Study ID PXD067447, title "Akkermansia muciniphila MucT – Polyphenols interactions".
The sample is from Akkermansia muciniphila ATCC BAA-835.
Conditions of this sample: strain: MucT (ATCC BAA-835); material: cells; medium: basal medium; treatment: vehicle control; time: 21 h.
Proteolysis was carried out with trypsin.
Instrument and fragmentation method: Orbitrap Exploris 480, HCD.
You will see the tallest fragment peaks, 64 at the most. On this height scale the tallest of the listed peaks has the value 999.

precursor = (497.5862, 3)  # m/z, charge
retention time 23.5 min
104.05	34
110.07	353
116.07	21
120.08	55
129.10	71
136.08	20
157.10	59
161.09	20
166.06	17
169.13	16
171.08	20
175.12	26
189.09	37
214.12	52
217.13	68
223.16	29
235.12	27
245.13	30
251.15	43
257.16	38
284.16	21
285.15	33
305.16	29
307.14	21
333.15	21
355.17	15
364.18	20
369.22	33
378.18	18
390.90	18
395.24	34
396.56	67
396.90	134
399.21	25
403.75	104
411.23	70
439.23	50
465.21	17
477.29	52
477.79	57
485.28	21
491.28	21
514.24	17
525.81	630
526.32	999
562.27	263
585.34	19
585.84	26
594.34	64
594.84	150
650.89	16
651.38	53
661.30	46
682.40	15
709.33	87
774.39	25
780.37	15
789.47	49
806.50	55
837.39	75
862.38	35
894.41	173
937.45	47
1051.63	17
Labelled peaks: 110.07 [immonium H], 120.08 [immonium F], 937.45 [y7], 661.30 [y5], 175.12 [y1], 774.39 [y6], 399.21 [y3], 171.08 [b3-NH3^2], 136.08 [immonium Y], 514.24 [y4]
Matches: {"DKNPVYIFDHSR": 0.90}
Modified residues: none
Intensity explained: 13%
Bonds covered: 6 of 11
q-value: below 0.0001
From protein: Glycosyltransferase RgtA/B/C/D-like domain-containing protein (Amuc_0313, B2UMU9)
Location: 578-589
Measured neutral mass: 1489.737 Da
Residues whose order the peaks leave open: D1-V5, H10-S11